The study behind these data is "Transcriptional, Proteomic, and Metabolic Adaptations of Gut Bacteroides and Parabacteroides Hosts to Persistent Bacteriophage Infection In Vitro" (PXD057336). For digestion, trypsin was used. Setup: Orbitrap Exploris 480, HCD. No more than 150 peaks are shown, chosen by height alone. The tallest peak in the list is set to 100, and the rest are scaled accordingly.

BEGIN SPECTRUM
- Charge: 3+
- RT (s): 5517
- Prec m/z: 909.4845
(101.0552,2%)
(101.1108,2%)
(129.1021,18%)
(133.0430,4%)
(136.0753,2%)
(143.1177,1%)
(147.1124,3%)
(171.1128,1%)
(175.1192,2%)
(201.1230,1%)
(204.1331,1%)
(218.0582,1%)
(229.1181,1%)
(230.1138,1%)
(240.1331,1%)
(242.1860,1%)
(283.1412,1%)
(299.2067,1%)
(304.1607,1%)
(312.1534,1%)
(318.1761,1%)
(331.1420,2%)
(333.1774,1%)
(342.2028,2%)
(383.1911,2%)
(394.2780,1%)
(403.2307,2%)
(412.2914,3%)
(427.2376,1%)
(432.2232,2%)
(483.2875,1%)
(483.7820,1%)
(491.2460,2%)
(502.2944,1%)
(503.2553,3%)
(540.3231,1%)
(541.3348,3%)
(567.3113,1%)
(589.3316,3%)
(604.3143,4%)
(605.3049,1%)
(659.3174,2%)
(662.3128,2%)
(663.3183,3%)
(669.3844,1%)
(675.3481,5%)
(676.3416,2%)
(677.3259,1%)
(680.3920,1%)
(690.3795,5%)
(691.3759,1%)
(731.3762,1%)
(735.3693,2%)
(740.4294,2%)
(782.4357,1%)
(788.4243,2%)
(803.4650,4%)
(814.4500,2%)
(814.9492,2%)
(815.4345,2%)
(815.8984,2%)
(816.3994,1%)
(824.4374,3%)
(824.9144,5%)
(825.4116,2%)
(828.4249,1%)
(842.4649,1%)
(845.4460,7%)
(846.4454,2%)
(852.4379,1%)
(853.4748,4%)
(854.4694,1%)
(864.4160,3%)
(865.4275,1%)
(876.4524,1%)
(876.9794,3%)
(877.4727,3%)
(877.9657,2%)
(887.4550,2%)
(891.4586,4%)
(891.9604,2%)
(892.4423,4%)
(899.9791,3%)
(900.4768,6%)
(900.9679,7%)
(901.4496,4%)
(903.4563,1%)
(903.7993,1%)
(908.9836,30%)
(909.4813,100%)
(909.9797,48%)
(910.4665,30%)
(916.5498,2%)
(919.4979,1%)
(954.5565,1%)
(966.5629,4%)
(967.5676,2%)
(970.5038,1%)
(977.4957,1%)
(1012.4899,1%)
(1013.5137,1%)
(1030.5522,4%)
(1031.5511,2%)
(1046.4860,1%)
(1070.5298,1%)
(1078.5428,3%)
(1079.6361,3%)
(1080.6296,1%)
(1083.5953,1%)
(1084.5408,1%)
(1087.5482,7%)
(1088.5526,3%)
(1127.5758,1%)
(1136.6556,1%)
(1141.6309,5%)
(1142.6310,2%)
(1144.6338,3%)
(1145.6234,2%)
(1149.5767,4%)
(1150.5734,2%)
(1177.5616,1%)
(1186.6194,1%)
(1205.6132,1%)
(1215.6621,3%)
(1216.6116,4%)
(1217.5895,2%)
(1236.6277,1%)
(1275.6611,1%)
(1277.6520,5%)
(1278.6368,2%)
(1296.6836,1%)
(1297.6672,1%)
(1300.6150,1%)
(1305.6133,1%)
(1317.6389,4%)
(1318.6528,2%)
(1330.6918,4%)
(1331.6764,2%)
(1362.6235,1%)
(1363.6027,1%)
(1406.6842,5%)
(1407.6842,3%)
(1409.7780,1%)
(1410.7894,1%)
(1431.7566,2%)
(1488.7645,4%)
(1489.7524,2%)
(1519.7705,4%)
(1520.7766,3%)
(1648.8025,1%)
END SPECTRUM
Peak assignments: 129.1021 [y(1)-18], 845.4460 [y(9)], 1087.5482 [y(12)], 675.3481 [y(7)], 966.5629 [b(10)], 1317.6389 [y(14)], 1216.6116 [y(13)], 604.3143 [y(6)], 133.0430 [immonium C(cam)], 853.4748 [b(9)], 1078.5428 [y(22)-17(2+)], 1079.6361 [b(11)], 503.2553 [y(5)], 147.1124 [y(1)], 1088.5526 [y(12) M+1], 846.4454 [y(9) M+1], 331.1420 [internal LGC[Carbamidomethyl]], 432.2232 [y(4)], 788.4243 [y(8)], 1318.6528 [y(14) M+1], 967.5676 [b(10) M+1], 383.1911 [internal PGDI], 659.3174 [y(14)(2+)], 204.1331 [y(2)], 1409.7780 [b(14)], 540.3231 [b(11)(2+)], 1296.6836 [b(13)], 1136.6556 [b(12)], 903.4563 [parent-18(3+)], 483.7820 [b(10)(2+)], 1013.5137 [y(11)-17], 782.4357 [b(8)], 318.1761 [y(3)], 1070.5298 [y(12)-17], 427.2376 [b(9)(2+)], 1275.6611 [y(26)-18(2+)], 567.3113 [internal PGDIAL], 1410.7894 [b(14) M+1], 828.4249 [y(9)-17], 1300.6150 [y(14)-17]
Rank 1: ASLKPGDIALLGC[Carbamidomethyl]LTEGGQGLATANNGK
Posterior probability: 90%
Elemental formula: C115H196N34O40S | Mass error: +9.1 ppm | Cleavages seen: 18 of 27 | Protein: site-specific DNA-methyltransferase (adenine-specific) (DW075_01165, A0A415G1J1) | Location: 968-995 | Measured neutral mass: 2725.432 Da | Stretches of unproven order: A1-I8, G17-Q19
Likely interfering peptide: GLKLEQATIEMLGTADK, charge 2, m/z 909.48; its peaks: 171.1128 [b(2)], 299.2067 [b(3)], 333.1774 [y(3)], 412.2914 [b(4)], 491.2460 [y(5)], 541.3348 [b(5)], 735.3693 [y(7)], 740.4294 [b(7)], 864.4160 [y(8)], 954.5565 [b(9)], 977.4957 [y(9)], 1083.5953 [b(10)], 1149.5767 [y(11)], 1406.6842 [y(13)], 1519.7705 [y(14)]